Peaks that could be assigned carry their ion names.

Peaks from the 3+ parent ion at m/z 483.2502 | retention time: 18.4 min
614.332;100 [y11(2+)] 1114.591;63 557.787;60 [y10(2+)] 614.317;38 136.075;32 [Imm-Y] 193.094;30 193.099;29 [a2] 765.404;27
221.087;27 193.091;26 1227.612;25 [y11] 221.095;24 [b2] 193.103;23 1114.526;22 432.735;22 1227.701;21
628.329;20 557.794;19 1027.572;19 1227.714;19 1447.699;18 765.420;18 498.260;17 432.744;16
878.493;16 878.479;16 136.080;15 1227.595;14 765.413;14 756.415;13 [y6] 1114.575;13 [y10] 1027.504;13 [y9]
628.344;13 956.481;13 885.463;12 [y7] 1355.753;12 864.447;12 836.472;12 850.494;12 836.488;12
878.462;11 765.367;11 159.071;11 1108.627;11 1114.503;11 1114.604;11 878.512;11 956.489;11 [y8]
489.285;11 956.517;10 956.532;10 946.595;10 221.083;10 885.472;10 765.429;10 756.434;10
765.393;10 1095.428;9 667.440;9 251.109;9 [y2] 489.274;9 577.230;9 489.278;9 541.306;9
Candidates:
- GYISAAELRHVMT (prob. 99%)
Chemical formula: C63H102N18O19S
Error: -0.1 ppm
Intensity explained: 29%
Bond coverage: 7 of 12
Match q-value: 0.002
Protein: Calmodulin-1 (CALM1, P0DP23)
Residues: 99-111
Species: Homo sapiens
Residues whose order the peaks leave open: G1-Y2, L8-V11, M12-T13

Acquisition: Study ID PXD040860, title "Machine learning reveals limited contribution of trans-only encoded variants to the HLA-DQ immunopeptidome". The sample derives from Homo sapiens. Recorded for this sample: run type: fraction series; strain: IHW09013; material: HLA-homozygous B lymphoblastoid cells; medium: RPMI with 15% fetal bovine serum and sodium pyruvate; extract: HLA-DQ-bound peptides (SPVL3 antibody affinity eluate); fraction: RP-HPLC fraction 22. No protease was used to prepare these peptides. The experiment used TripleTOF 5600 as its mass spectrometer.